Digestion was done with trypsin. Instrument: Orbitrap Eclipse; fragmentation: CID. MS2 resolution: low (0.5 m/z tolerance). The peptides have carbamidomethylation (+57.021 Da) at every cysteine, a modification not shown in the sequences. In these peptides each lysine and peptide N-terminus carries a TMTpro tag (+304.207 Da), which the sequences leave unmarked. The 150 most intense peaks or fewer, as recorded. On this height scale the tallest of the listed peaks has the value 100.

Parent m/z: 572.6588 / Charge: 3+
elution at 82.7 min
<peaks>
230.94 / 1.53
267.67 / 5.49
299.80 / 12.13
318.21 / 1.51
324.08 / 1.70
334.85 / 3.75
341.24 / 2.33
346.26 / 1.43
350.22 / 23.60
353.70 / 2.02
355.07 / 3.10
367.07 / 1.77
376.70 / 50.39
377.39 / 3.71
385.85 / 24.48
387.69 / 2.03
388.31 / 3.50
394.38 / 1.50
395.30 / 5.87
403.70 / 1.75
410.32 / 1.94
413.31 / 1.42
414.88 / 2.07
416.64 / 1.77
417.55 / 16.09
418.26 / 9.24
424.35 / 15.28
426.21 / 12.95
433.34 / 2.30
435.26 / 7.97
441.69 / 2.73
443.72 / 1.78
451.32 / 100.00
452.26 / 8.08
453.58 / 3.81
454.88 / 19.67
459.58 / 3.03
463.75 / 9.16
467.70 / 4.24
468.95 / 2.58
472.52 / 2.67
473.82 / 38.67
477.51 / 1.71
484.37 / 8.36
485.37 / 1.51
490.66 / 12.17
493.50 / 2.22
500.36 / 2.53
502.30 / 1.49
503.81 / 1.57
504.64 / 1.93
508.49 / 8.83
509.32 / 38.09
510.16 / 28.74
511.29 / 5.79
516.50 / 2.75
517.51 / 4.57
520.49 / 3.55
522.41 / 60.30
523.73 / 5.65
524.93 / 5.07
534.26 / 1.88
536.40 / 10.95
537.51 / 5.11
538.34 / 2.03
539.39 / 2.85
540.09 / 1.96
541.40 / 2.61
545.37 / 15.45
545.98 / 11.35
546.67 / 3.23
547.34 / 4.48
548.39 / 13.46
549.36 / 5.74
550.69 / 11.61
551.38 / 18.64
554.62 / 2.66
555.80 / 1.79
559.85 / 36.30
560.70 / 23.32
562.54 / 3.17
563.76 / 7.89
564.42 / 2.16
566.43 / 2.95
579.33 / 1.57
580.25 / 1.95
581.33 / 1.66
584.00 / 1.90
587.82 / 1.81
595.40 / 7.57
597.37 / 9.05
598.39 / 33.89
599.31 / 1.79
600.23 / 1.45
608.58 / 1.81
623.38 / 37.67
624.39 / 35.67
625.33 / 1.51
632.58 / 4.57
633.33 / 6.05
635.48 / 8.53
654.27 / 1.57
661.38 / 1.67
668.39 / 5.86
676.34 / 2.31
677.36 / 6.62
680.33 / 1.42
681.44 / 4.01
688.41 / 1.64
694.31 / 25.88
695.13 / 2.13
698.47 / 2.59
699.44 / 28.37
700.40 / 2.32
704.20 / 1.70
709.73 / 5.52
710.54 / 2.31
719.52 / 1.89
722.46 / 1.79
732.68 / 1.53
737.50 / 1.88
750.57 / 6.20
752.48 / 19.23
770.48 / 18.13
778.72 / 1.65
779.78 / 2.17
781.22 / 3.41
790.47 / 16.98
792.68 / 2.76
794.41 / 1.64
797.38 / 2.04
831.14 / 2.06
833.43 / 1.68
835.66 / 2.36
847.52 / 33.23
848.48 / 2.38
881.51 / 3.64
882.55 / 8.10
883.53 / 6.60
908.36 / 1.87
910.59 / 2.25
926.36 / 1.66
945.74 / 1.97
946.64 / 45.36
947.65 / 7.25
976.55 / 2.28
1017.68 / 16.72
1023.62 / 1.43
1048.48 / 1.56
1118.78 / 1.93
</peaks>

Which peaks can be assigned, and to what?
y1 451.32
y2 598.39
y2 2+ 299.80
y3 699.44
y3 2+ 350.22
y4 770.48
y4 2+ 385.85
y5 2+ 435.26
y6 2+ 463.75
y7 2+ 520.49
b3 677.36
b4 790.47
b5 847.52
b5 2+ 424.35
b6 946.64
b6 2+ 473.82
b7 1017.68
b7 2+ 509.32
b8 2+ 559.85
y1-H2O 433.34
y3-H2O 681.44
y4-H2O 752.48
y6-H2O 2+ 454.88
y1 13C 452.26
y2 13C 599.31
y3 13C 700.40
b5 13C 848.48
b6 13C 947.65

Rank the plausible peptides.
AWDIGVATM[Oxidation]K
Confidence: confident

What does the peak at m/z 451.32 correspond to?
You are looking at y1 at m/z 451.32, which corresponds to the last residue (K), charge 1+.